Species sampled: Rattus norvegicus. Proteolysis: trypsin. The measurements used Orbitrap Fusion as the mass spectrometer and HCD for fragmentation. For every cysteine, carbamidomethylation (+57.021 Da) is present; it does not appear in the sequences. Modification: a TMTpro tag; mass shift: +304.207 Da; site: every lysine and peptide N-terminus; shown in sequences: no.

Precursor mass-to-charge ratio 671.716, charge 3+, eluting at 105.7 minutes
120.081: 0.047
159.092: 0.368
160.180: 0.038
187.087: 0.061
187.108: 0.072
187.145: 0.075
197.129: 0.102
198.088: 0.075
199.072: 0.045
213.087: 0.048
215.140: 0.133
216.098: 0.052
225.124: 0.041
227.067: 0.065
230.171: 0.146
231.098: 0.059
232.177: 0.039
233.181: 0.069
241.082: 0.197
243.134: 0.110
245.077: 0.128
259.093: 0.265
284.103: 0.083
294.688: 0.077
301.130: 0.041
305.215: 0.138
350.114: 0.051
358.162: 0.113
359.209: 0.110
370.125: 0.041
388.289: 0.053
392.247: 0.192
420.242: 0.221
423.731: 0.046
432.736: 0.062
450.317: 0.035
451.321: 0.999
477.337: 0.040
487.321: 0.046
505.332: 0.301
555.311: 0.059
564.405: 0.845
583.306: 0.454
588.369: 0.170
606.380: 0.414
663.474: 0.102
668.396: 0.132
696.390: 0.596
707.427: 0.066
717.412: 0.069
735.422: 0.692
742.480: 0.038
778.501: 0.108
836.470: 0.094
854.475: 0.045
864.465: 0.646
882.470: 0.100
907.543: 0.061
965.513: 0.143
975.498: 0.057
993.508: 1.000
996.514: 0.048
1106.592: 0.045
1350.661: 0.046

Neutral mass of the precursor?
Neutral mass = 3 × (m/z − 1.00728) = 2012.126 Da.

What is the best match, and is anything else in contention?
SLTEEEIEDVLK [0.99]

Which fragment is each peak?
{"y1": 451.321, "y2": 564.405, "y3": 663.474, "y4": 778.501, "y5": 907.543, "b1": 392.247, "b2": 505.332, "b3": 606.380, "b4": 735.422, "b5": 864.465, "b6": 993.508, "b7": 1106.592, "b9": 1350.661, "b2-H2O": 487.321, "b3-H2O": 588.369, "b4-H2O": 717.412, "b6-H2O": 975.498, "a2": 477.337, "a4": 707.427, "a5": 836.470, "a6": 965.513, "internal LT-CO": 187.145, "internal LT-H2O": 197.129, "internal TE-H2O": 213.087, "internal LT": 215.140, "internal EI-H2O": 225.124, "internal ED-H2O": 227.067, "internal TE": 231.098, "internal EE-H2O": 241.082, "internal EI": 243.134, "internal ED": 245.077, "internal EE": 259.093, "internal IED": 358.162, "tag ion": 305.215}